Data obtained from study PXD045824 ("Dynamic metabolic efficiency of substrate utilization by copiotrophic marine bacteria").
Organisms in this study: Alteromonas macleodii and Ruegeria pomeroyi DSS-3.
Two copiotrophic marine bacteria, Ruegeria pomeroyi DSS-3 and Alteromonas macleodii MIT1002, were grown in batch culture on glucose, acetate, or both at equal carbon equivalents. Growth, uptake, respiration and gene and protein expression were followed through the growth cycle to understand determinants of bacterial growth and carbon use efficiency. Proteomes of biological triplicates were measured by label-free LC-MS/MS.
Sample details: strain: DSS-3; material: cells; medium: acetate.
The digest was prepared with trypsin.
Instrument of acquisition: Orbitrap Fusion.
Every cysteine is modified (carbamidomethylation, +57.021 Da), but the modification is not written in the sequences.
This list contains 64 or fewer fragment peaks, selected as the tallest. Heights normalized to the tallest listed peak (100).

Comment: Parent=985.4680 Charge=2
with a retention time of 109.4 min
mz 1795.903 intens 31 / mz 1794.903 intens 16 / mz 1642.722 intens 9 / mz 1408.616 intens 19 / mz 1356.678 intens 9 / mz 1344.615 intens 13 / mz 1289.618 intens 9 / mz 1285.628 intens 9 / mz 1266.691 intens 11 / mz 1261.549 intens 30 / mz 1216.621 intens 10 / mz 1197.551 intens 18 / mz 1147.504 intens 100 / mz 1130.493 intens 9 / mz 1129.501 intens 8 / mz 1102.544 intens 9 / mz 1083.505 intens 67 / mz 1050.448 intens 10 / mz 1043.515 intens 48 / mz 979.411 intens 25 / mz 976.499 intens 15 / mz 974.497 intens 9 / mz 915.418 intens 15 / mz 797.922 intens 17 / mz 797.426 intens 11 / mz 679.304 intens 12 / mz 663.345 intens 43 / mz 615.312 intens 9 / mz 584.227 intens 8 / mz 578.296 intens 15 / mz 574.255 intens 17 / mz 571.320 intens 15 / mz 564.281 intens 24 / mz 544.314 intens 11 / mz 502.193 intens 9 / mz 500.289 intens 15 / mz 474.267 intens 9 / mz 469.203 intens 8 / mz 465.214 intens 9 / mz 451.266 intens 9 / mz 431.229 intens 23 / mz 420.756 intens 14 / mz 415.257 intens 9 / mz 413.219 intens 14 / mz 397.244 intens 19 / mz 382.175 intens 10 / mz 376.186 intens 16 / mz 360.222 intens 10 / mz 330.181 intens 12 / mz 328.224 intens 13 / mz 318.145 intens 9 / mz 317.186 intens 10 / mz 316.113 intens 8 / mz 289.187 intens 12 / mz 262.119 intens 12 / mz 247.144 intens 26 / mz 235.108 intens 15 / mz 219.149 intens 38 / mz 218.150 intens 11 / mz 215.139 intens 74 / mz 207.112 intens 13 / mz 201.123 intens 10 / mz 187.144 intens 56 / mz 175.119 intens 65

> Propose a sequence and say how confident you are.
- TLISFFNPAGNEDGM(ox)AAAK (0.99)

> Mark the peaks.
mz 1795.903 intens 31 [n/a] / mz 1794.903 intens 16 [n/a] / mz 1642.722 intens 9 [y16] / mz 1408.616 intens 19 [y14] / mz 1356.678 intens 9 [n/a] / mz 1344.615 intens 13 [y14-64] / mz 1289.618 intens 9 [n/a] / mz 1285.628 intens 9 [n/a] / mz 1266.691 intens 11 [n/a] / mz 1261.549 intens 30 [y13] / mz 1216.621 intens 10 [n/a] / mz 1197.551 intens 18 [y13-64] / mz 1147.504 intens 100 [y12] / mz 1130.493 intens 9 [y12-17] / mz 1129.501 intens 8 [y12-18] / mz 1102.544 intens 9 [n/a] / mz 1083.505 intens 67 [y12-64] / mz 1050.448 intens 10 [y11] / mz 1043.515 intens 48 [n/a] / mz 979.411 intens 25 [y10] / mz 976.499 intens 15 [n/a] / mz 974.497 intens 9 [b9-17] / mz 915.418 intens 15 [y10-64] / mz 797.922 intens 17 [n/a] / mz 797.426 intens 11 [n/a] / mz 679.304 intens 12 [y7] / mz 663.345 intens 43 [n/a] / mz 615.312 intens 9 [y7-64] / mz 584.227 intens 8 [int(PAGNED)] / mz 578.296 intens 15 [n/a] / mz 574.255 intens 17 [y12^2+] / mz 571.320 intens 15 [n/a] / mz 564.281 intens 24 [y6] / mz 544.314 intens 11 [b5-18] / mz 502.193 intens 9 [n/a] / mz 500.289 intens 15 [n/a] / mz 474.267 intens 9 [n/a] / mz 469.203 intens 8 [int(PAGNE)] / mz 465.214 intens 9 [n/a] / mz 451.266 intens 9 [n/a] / mz 431.229 intens 23 [n/a] / mz 420.756 intens 14 [n/a] / mz 415.257 intens 9 [b4] / mz 413.219 intens 14 [n/a] / mz 397.244 intens 19 [b4-18] / mz 382.175 intens 10 [int(SFF)] / mz 376.186 intens 16 [n/a] / mz 360.222 intens 10 [y4] / mz 330.181 intens 12 [n/a] / mz 328.224 intens 13 [b3] / mz 318.145 intens 9 [n/a] / mz 317.186 intens 10 [n/a] / mz 316.113 intens 8 [n/a] / mz 289.187 intens 12 [y3] / mz 262.119 intens 12 [int(FN)] / mz 247.144 intens 26 [n/a] / mz 235.108 intens 15 [int(SF)] / mz 219.149 intens 38 [n/a] / mz 218.150 intens 11 [y2] / mz 215.139 intens 74 [b2] / mz 207.112 intens 13 [int(SF-28)] / mz 201.123 intens 10 [y2-17] / mz 187.144 intens 56 [a2] / mz 175.119 intens 65 [n/a]
Looks chimeric with: FVEFYGTGLDRLPLADR/2 at m/z 985.01, with 175.119 [y1]; 247.144 [b2]; 376.186 [b3]; 474.267 [y4]; 571.320 [y5]; 1285.628 [b11]; 1794.903 [b16]